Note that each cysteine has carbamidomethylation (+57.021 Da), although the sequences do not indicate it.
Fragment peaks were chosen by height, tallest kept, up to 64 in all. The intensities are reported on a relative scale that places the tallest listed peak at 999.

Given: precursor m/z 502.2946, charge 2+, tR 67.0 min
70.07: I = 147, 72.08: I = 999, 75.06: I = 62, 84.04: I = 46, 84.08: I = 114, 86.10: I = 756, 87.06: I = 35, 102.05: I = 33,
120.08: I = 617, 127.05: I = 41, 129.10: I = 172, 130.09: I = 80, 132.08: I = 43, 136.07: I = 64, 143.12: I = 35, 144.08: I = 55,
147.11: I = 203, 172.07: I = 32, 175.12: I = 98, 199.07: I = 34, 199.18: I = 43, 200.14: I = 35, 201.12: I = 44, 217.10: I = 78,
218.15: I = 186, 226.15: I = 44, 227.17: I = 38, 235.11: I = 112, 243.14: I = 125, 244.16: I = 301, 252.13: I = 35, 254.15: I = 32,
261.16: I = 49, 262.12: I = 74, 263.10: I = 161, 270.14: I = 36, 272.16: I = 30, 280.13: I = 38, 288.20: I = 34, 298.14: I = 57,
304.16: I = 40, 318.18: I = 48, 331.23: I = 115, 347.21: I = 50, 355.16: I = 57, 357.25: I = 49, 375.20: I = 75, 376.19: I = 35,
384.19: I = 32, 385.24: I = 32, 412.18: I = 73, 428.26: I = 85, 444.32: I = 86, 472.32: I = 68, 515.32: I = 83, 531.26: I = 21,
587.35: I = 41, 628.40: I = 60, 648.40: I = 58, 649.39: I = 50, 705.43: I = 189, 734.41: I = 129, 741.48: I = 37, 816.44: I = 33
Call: FDLLSALPK
Probability correct: 99%
Alternatives: none
Modified residues: none | Chemical formula: C48H78N10O13 | Backbone bonds with an ion: 6 of 8 | Stretches of unproven order: F1-D2, S5-A6
Assigned peaks:
  147.11 y1
  244.16 y2
  357.25 y3
  515.32 y5
  628.40 y6
  741.48 y7
  263.10 b2
  376.19 b3
  129.10 y1-H2O
  130.09 y1-NH3
  226.15 y2-H2O
  235.11 a2
  254.15 int LSA-H2O
  272.16 int LSA
  385.24 int LLSA
  70.07 immonium P
  84.08 immonium K-NH3
  86.10 immonium L/I
  120.08 immonium F

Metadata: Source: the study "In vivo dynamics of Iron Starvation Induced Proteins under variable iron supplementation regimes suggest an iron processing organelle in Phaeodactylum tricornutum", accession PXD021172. The sample analysed here came from Phaeodactylum tricornutum. Recorded for this sample: material: cells. Digested with trypsin. The data come from Q Exactive Plus.